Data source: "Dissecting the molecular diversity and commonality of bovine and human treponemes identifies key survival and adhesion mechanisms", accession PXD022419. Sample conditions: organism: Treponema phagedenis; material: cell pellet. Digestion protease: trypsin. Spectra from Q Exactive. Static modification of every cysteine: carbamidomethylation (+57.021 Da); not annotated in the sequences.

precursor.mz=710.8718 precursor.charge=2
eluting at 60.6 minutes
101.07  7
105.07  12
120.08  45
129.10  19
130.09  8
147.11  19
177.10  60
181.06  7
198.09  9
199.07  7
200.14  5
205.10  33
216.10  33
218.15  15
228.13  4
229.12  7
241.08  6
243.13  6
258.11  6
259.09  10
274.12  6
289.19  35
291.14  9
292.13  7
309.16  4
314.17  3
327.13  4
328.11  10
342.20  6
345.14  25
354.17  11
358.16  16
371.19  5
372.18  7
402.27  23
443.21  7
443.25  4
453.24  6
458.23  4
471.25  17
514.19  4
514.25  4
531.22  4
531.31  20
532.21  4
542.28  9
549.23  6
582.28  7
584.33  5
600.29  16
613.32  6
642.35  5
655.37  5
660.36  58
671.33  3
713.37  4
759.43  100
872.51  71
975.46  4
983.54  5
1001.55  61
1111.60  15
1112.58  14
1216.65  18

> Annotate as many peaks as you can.
- 147.11: y1
- 218.15: y2
- 289.19: y3
- 402.27: y4
- 531.31: y5
- 660.36: y6
- 759.43: y7
- 872.51: y8
- 1001.55: y9
- 1216.65: y11
- 205.10: b2
- 292.13: b3
- 549.23: b5
- 129.10: y1-18
- 130.09: y1-17
- 200.14: y2-18
- 642.35: y6-18
- 983.54: y9-18
- 1111.60: y10-18
- 1112.58: y10-17
- 274.12: b3-18
- 531.22: b5-18
- 532.21: b5-17
- 177.10: a2
- 198.09: internal-SQ-18
- 216.10: internal-SQ
- 229.12: internal-VE
- 241.08: internal-EE-18
- 243.13: internal-EI
- 258.11: internal-QE
- 259.09: internal-EE
- 314.17: internal-EIA
- 327.13: internal-SQE-18
- 342.20: internal-EIV
- 345.14: internal-SQE
- 354.17: internal-EEI-18
- 358.16: internal-VEE
- 371.19: internal-QEI
- 372.18: internal-EEI
- 443.21: internal-EEIA
- 458.23: internal-SQEI
- 471.25: internal-EIVE
- 101.07: immonium Q
- 120.08: immonium F

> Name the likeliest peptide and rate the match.
GFSQEIVEEIAAK (prob. 0.99)

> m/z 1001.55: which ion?
Ion y9 is the peak at m/z 1001.55: the last 9 residues (EIVEEIAAK), charge 1+.